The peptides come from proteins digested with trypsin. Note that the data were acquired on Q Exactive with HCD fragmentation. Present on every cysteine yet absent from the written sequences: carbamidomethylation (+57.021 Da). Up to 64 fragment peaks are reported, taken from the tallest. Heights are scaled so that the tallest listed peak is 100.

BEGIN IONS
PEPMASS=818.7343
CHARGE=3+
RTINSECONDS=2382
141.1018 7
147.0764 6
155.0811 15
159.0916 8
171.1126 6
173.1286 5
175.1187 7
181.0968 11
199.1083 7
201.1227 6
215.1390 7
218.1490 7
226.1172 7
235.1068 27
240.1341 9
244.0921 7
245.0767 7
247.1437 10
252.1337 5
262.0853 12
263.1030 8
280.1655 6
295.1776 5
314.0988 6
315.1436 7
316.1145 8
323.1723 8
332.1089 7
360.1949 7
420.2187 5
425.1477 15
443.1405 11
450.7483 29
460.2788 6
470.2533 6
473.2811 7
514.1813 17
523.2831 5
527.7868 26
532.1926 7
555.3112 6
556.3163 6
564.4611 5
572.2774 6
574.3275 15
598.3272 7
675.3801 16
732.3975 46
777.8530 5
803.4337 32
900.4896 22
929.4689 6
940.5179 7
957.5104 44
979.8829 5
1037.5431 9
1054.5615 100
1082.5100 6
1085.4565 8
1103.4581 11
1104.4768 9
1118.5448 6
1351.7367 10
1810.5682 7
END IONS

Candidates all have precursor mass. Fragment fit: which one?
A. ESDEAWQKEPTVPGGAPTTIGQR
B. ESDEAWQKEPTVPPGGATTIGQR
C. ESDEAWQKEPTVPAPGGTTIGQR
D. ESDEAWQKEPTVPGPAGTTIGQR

Choice D (ESDEAWQKEPTVPGPAGTTIGQR). The matched b and y ions number 15 for A, 13 for B, 13 for C and 17 for D.

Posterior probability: 0.99
Fragment annotation:
mz,ion
1054.56,y11+
732.40,y7+
957.51,y10+
803.43,y8+
450.75,y9++
527.79,y11++
900.49,y9+
514.18,b5-H2O+
675.38,y6+
574.33,y5+
155.08,internal PG
1103.46,b9+
443.14,b4-H2O+
181.10,internal PT-H2O
1351.74,y14+
1037.54,y11-NH3+
159.09,imm W
316.11,internal DEA
1085.46,b9-H2O+
323.17,internal PGPA
175.12,y1+
360.19,y3+
199.11,internal PT
332.11,b3+
315.14,internal WQ
215.14,internal TI
245.08,internal DE
532.19,b5+
226.12,internal GPA
473.28,y4+
201.12,internal TV
556.32,y5-H2O+
470.25,y10-H2O++
572.28,internal WQKE
171.11,internal IG
314.10,b3-H2O+
777.85,b14++
252.13,internal PGP
173.13,internal TV-CO